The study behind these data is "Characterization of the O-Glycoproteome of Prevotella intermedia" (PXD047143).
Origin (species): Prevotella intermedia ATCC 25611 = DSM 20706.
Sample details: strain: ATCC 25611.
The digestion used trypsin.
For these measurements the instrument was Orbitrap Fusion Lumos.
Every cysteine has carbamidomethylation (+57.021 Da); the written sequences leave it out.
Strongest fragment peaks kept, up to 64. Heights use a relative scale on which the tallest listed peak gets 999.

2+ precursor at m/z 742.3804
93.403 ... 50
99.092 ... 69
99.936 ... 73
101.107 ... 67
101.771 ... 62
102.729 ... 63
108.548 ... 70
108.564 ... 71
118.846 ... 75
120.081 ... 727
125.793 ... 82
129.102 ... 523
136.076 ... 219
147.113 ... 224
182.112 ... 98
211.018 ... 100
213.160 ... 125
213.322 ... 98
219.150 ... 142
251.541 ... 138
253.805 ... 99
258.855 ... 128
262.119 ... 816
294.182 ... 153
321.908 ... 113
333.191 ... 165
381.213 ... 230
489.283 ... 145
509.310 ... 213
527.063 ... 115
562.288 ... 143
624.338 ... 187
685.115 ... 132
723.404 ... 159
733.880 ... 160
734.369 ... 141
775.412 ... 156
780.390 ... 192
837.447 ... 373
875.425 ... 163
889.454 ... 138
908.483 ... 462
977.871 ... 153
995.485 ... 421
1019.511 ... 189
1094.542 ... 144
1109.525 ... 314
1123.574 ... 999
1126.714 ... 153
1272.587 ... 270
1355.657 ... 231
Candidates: not identified
Observed mass: 1482.746 Da